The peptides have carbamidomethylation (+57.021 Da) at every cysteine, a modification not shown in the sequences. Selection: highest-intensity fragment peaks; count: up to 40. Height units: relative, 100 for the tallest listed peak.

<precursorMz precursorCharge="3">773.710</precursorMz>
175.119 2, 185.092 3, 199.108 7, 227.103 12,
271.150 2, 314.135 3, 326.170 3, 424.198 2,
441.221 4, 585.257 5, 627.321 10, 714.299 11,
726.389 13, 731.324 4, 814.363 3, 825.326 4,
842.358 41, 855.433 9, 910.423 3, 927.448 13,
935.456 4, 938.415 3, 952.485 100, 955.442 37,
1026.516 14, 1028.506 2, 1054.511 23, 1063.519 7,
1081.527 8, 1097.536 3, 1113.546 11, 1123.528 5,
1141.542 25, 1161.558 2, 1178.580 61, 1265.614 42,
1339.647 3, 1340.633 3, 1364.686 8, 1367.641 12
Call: NRGPCEQLVSPEPEVSVHER
Chance of being right: 0.98
Mods: only the fixed ones
Molecular formula: C96H155N31O34S
Bond coverage: 14 of 19
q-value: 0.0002
Measured neutral mass: 2318.108 Da
Order taken from the database: N1-R2, G3-C5, S16-V17, H18-E19
Ions assigned: [(175.119, "y1+ +R"), (441.221, "y3+ +HE"), (627.321, "y5+ +SV"), (726.389, "y6+ +V"), (855.433, "y7+ +E"), (952.485, "y8+ +P"), (1081.527, "y9+ +E"), (1178.580, "y10+ +P"), (1265.614, "y11+ +S"), (1364.686, "y12+ +V"), (271.150, "b2+ +NR"), (585.257, "b5+ +GPC"), (714.299, "b6+ +E"), (842.358, "b7+ +Q"), (955.442, "b8+ +L"), (1054.511, "b9+ +V"), (1141.542, "b10+ +S"), (1367.641, "b12+ +PE"), (424.198, "y3-NH3+"), (935.456, "y8-NH3+"), (1063.519, "y9-H2O+"), (1161.558, "y10-NH3+"), (825.326, "b7-NH3+"), (938.415, "b8-NH3+"), (1123.528, "b10-H2O+"), (814.363, "a7+"), (927.448, "a8+"), (1026.516, "a9+"), (1113.546, "a10+"), (1339.647, "a12+"), (185.092, "int SP"), (199.108, "int PE-CO"), (227.103, "int PE"), (314.135, "int SPE"), (326.170, "int PEV")]

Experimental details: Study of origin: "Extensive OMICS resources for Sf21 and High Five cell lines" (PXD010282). Species listed for the study: Spodoptera frugiperda and Trichoplusia ni. Experimental condition: strain: High Five; material: cells; extract: tryptic peptides, high pH reversed-phase prefractionated; method: MaxQuant Andromeda peak list, HCD FTMS. The peptides come from proteins digested with trypsin. Processing: isotope clusters collapsed and converted to charge 1; other peaks left as measured.